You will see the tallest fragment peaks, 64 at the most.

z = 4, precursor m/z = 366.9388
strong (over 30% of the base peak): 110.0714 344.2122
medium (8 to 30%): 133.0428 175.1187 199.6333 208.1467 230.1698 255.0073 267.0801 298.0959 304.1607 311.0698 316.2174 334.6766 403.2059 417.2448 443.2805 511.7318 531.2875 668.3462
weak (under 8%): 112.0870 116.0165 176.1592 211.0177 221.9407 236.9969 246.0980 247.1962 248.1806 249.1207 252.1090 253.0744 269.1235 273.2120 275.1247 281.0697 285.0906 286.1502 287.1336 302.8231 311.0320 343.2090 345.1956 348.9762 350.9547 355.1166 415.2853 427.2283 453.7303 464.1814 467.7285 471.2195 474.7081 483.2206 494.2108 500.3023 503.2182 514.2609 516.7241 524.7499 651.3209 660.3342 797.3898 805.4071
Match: (+229.16)-NVGC(+57.02)HHNIER, 99%
Modifications: a TMT 6/10/11-plex tag on the N-terminus and carbamidomethylation on C4; Molecular formula: C57[13C]4H98N21[15N]O18S; Calculated monoisotopic mass: 1463.7255 Da; Error: +0.4 ppm; Share of listed intensity explained: 72%; Backbone bonds with an ion: 9 of 9; Protein match: HDOD domain-containing protein (DQK91_14645, A0A6P1ZI06); Species: Oceanidesulfovibrio marinus; Observed mass: 1463.726 Da; Stretches of unproven order: none
Labelled peaks: {"175.1187": "y1+", "304.1607": "y2+", "417.2448": "y3+", "531.2875": "y4+", "668.3462": "y5+", "334.6766": "y5++", "805.4071": "y6+", "403.2059": "y6++", "483.2206": "y7++", "511.7318": "y8++", "344.2122": "b1+", "443.2805": "b2+", "500.3023": "b3+", "660.3342": "b4+", "797.3898": "b5+", "467.7285": "b6++", "524.7499": "b7++", "286.1502": "y2-H2O+", "287.1336": "y2-NH3+", "514.2609": "y4-NH3+", "651.3209": "y5-NH3+", "474.7081": "y7-NH3++", "503.2182": "y8-NH3++", "316.2174": "a1+", "415.2853": "a2+", "252.1090": "int(HN)", "275.1247": "int(HH)", "298.0959": "int(C(+57.02)H)", "355.1166": "int(GC(+57.02)H)", "110.0714": "imm. H", "112.0870": "imm. R-NH3", "133.0428": "imm. C(cam)", "230.1698": "whole tag"}

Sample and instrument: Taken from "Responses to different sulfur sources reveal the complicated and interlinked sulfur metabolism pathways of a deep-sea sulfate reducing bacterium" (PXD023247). Species sampled: Oceanidesulfovibrio marinus. Sample conditions: run type: fraction series; strain: CS1; material: cells. Protease used: trypsin. Spectra were recorded on Q Exactive Plus using HCD fragmentation.